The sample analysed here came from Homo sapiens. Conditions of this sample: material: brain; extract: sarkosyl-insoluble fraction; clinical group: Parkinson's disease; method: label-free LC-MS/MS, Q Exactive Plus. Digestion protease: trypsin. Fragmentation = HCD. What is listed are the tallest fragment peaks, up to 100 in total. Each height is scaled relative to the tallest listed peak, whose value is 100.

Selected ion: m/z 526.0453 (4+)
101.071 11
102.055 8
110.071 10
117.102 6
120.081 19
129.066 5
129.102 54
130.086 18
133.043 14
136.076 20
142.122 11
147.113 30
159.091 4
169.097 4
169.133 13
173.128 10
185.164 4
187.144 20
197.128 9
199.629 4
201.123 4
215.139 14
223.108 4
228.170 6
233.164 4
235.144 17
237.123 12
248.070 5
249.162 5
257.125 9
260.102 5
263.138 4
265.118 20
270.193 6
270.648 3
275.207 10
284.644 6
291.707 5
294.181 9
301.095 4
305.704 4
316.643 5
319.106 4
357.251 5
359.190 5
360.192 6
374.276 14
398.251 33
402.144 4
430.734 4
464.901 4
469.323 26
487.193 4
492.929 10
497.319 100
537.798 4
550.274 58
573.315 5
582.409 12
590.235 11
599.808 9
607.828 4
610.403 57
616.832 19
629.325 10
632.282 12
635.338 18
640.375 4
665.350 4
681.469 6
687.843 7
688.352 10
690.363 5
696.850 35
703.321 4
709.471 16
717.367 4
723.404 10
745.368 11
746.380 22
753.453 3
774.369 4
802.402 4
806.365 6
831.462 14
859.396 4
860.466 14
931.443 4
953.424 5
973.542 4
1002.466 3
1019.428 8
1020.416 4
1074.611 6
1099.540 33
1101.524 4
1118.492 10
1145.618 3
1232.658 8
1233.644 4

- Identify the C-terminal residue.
  K, lysine.

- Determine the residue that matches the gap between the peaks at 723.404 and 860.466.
  Taking the difference yields 137.062, in agreement with histidine (H), residue mass 137.059.

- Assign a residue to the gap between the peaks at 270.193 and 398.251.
  Difference 128.058, in line with glutamine (Q) (residue mass 128.059).

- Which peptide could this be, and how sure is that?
  RLQVIVC[Carbamidomethyl]SATLHSFDVKK, secure

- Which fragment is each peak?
  m/z 101.07: imm. Q
m/z 110.07: imm. H
m/z 120.08: imm. F
m/z 129.10: y1-H2O
m/z 130.09: y1-NH3
m/z 133.04: imm. C(cam)
m/z 147.11: y1
m/z 187.14: internal-TL-CO
m/z 197.13: internal-TL-H2O
m/z 199.63: b3++
m/z 215.14: internal-TL
m/z 228.17: internal-VK
m/z 248.07: internal-C[Carbamidomethyl]S
m/z 249.16: b4++
m/z 270.19: b2
m/z 275.21: y2
m/z 301.10: internal-C[Carbamidomethyl]SA-H2O
m/z 305.70: b5++
m/z 319.11: internal-C[Carbamidomethyl]SA
m/z 357.25: y3-NH3
m/z 374.28: y3
m/z 398.25: b3
m/z 430.73: y7++
m/z 464.90: y12+++
m/z 469.32: a4
m/z 487.19: internal-HSFD
m/z 497.32: b4
m/z 537.80: y9++
m/z 573.32: y10++
m/z 582.41: a5
m/z 607.83: y11-H2O++
m/z 610.40: b5
m/z 616.83: y11++
m/z 687.84: y12-H2O++
m/z 696.85: y12++
m/z 709.47: b6
m/z 723.40: y6
m/z 746.38: y13++
m/z 860.47: y7
m/z 973.54: y8
m/z 1145.62: y10
m/z 1232.66: y11

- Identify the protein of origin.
  ATP-dependent RNA helicase DDX1 (DDX1, Q92499), residues 400 to 417.